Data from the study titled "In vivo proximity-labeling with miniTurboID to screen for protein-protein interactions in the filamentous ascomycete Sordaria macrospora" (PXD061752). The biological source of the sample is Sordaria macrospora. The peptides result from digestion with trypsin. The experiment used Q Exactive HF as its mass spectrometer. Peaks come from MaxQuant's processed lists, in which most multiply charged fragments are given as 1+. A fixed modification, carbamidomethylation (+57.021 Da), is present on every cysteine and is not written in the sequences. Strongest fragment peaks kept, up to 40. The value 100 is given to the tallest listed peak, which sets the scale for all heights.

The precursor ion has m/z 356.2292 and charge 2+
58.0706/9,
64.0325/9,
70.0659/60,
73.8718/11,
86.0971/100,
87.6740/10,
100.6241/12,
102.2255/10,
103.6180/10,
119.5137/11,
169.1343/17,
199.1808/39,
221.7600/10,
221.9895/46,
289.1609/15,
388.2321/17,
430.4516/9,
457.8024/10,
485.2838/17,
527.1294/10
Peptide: IIPVGGR
Probability correct: 95%
Modifications: none
Molecular formula: C32H58N10O8
Calculated monoisotopic mass: 710.4439 Da
Mass error: -0.1 ppm
Explained intensity: 57%
Backbone bonds with an ion: 3 of 6
Source protein: beta-glucosidase (SMACR_02293, A0A8S8ZHS7)
Location: 82-88
Observed mass: 710.444 Da
Peak identities: 70.0659 [imm. P], 86.0971 [imm. L/I], 199.1808 [a2], 289.1609 [y3], 388.2321 [y4], 485.2838 [y5]